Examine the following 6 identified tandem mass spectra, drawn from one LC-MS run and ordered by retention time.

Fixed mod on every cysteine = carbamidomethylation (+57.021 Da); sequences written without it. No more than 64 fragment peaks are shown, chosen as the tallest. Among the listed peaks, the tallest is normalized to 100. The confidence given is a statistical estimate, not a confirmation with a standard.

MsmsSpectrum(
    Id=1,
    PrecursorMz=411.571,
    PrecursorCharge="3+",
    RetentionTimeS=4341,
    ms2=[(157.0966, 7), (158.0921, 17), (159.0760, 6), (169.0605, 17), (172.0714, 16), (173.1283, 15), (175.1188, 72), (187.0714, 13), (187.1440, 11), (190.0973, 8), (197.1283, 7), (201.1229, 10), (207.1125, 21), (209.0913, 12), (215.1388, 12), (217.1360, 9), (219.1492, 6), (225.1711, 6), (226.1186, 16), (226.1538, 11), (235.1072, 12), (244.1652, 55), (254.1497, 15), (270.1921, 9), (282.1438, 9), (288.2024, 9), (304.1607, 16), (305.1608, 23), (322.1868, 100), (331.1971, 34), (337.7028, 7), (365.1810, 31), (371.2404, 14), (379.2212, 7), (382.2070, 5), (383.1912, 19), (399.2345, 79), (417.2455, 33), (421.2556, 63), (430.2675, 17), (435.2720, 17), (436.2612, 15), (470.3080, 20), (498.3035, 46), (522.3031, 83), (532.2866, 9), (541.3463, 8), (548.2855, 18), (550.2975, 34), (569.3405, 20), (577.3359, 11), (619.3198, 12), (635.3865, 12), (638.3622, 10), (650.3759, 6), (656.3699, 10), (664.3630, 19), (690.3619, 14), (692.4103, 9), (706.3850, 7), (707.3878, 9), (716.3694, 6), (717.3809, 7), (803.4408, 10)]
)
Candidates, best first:
1) RIEVASFVSPK: very high, 99%
Fragment matches: 157.0966 y3-H2O 2+; 226.1538 y2-H2O; 244.1652 y2; 270.1921 b2; 331.1971 y3; 371.2404 a3; 382.2070 b3-NH3; 399.2345 b3; 430.2675 y4; 470.3080 a4; 498.3035 b4; 541.3463 a5; 569.3405 b5; 577.3359 y5; 638.3622 b6-H2O; 656.3699 b6; 664.3630 y6; 803.4408 b7

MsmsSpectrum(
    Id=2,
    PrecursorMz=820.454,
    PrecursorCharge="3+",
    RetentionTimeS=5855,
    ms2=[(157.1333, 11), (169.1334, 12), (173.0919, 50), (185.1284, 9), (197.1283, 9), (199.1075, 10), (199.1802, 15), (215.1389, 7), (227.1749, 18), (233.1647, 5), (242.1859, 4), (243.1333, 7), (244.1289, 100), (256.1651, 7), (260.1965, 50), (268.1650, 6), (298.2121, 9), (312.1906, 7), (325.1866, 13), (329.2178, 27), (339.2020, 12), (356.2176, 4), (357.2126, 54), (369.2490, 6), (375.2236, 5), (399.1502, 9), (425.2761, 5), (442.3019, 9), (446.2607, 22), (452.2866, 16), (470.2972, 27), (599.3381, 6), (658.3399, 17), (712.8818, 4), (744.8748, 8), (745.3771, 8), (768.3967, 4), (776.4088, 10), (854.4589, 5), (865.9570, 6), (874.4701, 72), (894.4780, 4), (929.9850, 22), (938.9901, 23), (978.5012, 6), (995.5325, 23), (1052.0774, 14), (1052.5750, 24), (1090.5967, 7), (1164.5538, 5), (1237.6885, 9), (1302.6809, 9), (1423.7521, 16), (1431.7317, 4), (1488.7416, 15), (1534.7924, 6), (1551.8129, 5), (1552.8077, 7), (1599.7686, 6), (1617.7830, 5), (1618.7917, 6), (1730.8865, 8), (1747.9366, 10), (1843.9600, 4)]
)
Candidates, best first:
1) TAAILIEPVQGEGGIRPVPDADLK: very high, 99%
Fragment matches: 157.1333 internal-AI-CO; 169.1334 internal-PV-CO; 173.0919 b2; 185.1284 internal-AI; 197.1283 internal-PV; 199.1802 internal-IL-CO; 215.1389 internal-IE-CO; 227.1749 internal-IL; 242.1859 y2-H2O; 243.1333 internal-IE; 244.1289 b3; 256.1651 internal-AAI; 260.1965 y2; 298.2121 internal-AIL; 325.1866 internal-PVQ; 329.2178 a4; 339.2020 b4-H2O; 356.2176 internal-LIE; 357.2126 b4; 369.2490 internal-AAIL; 375.2236 y3; 399.1502 internal-PDAD; 442.3019 a5; 446.2607 y4; 452.2866 b5-H2O; 470.2972 b5; 658.3399 y6; 776.4088 y15 2+; 854.4589 y8; 865.9570 y17-NH3 2+; 874.4701 y17 2+; 929.9850 y18-H2O 2+; 938.9901 y18 2+; 995.5325 y19 2+; 1052.0774 y20 2+; 1052.5750 y20 2+ iso1; 1237.6885 y12; 1423.7521 y14; 1534.7924 y15-NH3; 1551.8129 y15; 1552.8077 y15 iso1; 1747.9366 y17

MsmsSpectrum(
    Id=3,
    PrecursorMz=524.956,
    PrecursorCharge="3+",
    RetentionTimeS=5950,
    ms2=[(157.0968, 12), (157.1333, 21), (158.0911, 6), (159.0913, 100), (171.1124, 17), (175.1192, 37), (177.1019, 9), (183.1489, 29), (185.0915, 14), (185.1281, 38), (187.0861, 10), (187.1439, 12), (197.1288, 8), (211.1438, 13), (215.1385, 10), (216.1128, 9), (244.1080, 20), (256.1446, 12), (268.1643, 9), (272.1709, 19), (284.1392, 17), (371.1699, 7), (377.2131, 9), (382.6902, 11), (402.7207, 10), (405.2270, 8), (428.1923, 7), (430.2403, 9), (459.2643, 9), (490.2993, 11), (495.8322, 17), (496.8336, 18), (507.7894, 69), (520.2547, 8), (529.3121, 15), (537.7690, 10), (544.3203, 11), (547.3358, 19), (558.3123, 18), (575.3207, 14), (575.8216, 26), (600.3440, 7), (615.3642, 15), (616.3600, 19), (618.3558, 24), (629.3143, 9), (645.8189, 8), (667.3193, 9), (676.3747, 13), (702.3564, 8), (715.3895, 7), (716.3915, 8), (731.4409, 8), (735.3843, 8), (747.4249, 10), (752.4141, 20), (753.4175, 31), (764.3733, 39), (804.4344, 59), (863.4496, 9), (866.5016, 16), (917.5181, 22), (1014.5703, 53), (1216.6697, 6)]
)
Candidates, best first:
1) LGWTTPLGAEFKPR: very high, 99%
Fragment matches: 158.0911 y1-NH3; 159.0913 W immonium; 171.1124 b2; 175.1192 y1; 183.1489 internal-PL-CO; 211.1438 internal-PL; 216.1128 internal-GW-CO; 244.1080 internal-GW; 268.1643 internal-PLG; 272.1709 y2; 402.7207 y7 2+; 459.2643 y8 2+; 507.7894 y9 2+; 547.3358 y4; 558.3123 y10 2+; 676.3747 y5; 804.4344 y7; 917.5181 y8; 1014.5703 y9; 1216.6697 y11

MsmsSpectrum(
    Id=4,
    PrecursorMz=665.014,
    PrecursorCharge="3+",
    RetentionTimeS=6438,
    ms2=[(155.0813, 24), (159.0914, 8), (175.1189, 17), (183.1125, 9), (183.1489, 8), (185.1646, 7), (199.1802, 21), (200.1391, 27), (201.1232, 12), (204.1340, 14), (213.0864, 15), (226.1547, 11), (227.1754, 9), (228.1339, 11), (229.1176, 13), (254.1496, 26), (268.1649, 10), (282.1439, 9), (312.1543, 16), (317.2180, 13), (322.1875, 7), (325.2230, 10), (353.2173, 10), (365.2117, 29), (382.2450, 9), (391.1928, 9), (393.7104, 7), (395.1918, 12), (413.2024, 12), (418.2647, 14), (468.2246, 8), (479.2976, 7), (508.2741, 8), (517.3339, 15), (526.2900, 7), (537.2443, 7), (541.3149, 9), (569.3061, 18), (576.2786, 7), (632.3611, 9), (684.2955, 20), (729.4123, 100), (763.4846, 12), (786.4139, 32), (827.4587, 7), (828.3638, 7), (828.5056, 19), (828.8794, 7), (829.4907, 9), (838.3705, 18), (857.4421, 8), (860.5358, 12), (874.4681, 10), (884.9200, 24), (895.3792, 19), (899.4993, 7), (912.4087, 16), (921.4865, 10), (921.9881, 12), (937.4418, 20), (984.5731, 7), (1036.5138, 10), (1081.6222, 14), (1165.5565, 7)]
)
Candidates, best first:
1) IDPPSWSEPGVVPDVTLGK: very high, 98%
Fragment matches: 159.0914 W immonium; 201.1232 a2; 204.1340 y2; 229.1176 b2; 254.1496 internal-PGV; 282.1439 internal-PPS; 312.1543 internal-VPD; 317.2180 y3; 353.2173 internal-PGVV; 365.2117 y7 2+; 413.2024 internal-PDVT; 418.2647 y4; 468.2246 internal-PPSW; 517.3339 y5; 526.2900 internal-PDVTL; 541.3149 y11 2+; 632.3611 y6; 684.2955 internal-PPSWSE; 729.4123 y7; 912.4087 b8; 984.5731 y10; 1081.6222 y11; 1165.5565 b11

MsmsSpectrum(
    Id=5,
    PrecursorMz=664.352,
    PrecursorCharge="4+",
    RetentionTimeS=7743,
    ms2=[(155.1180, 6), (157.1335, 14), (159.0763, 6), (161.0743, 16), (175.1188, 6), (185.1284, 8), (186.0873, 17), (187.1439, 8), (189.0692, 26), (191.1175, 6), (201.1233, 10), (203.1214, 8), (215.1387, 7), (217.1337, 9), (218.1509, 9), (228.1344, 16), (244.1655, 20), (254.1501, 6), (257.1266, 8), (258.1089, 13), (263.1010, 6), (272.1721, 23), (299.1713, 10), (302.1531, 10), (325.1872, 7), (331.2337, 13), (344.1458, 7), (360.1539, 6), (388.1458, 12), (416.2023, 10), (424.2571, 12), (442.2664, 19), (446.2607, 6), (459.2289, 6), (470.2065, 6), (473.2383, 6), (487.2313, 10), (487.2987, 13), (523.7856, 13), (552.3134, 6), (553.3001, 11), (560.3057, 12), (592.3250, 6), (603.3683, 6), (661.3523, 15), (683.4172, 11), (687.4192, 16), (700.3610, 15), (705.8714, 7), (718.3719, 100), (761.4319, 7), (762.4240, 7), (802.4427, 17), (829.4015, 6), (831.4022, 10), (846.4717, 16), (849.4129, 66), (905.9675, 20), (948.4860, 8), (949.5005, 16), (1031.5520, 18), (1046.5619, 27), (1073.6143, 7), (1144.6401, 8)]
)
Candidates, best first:
1) GMLNAAQIAAHPLLTGFVMGTNDLAK: high, 90%
Fragment matches: 157.1335 internal-IA-CO; 159.0763 internal-TG; 161.0743 a2; 185.1284 internal-IA; 186.0873 internal-NA; 187.1439 internal-LT-CO; 189.0692 b2; 201.1233 y2-NH3; 215.1387 internal-LT; 218.1509 y2; 228.1344 internal-LN; 257.1266 internal-NAA; 299.1713 internal-LNA; 302.1531 b3; 331.2337 y3; 388.1458 internal-GTND; 446.2607 y4; 470.2065 b5-NH3; 487.2313 b5; 560.3057 y5; 661.3523 y6; 700.3610 y7-H2O; 718.3719 y7; 831.4022 y8-H2O; 849.4129 y8; 948.4860 y9
Likely co-fragmented peptide: AADIDFLTIGQYLQPTPK (3+), giving 244.1655 y2; 258.1089 b3; 442.2664 y4; 846.4717 y7; 1031.5520 y9; 1144.6401 y10

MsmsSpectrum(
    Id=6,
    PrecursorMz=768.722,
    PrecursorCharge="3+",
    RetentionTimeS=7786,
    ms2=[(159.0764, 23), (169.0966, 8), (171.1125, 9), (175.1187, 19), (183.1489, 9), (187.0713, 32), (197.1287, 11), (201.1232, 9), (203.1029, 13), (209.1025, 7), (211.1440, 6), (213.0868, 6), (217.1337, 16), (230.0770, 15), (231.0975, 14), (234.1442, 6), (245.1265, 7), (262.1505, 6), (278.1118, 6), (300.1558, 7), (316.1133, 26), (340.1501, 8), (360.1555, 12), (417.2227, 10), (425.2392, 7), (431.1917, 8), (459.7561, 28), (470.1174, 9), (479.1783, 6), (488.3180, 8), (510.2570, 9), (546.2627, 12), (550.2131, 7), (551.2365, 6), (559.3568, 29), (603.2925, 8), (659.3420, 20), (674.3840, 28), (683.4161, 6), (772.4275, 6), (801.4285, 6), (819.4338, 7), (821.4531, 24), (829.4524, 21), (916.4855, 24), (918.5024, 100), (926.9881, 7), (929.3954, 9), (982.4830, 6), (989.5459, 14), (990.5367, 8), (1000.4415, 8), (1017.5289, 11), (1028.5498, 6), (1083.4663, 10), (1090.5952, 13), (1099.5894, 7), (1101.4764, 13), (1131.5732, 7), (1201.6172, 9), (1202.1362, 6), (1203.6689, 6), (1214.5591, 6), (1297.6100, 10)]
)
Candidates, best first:
1) DAEYALEHATLTAPFDALISR: very high, 99%
Fragment matches: 159.0764 a2; 169.0966 internal-AP; 175.1187 y1; 187.0713 b2; 201.1232 internal-IS; 209.1025 internal-HA; 245.1265 y2-NH3; 262.1505 y2; 300.1558 internal-DAL; 316.1133 b3; 360.1555 internal-PFD; 431.1917 internal-APFD; 459.7561 y8 2+; 479.1783 b4; 488.3180 y4; 550.2131 b5; 551.2365 b10 2+; 559.3568 y5; 674.3840 y6; 821.4531 y7; 918.5024 y8; 929.3954 b8; 989.5459 y9; 1000.4415 b9; 1083.4663 b10-H2O; 1090.5952 y10; 1101.4764 b10; 1203.6689 y11; 1214.5591 b11; 1297.6100 b12-H2O

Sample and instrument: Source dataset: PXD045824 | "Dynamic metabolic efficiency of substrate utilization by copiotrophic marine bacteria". Organisms in this study: Alteromonas macleodii and Ruegeria pomeroyi DSS-3. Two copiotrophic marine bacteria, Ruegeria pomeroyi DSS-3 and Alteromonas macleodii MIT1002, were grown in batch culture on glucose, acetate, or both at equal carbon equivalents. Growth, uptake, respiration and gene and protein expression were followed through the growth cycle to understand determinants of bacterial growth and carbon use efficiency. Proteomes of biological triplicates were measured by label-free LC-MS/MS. Sample conditions: strain: DSS-3; material: cells; medium: acetate. Protease for the digest: trypsin. Source instrument: Orbitrap Fusion.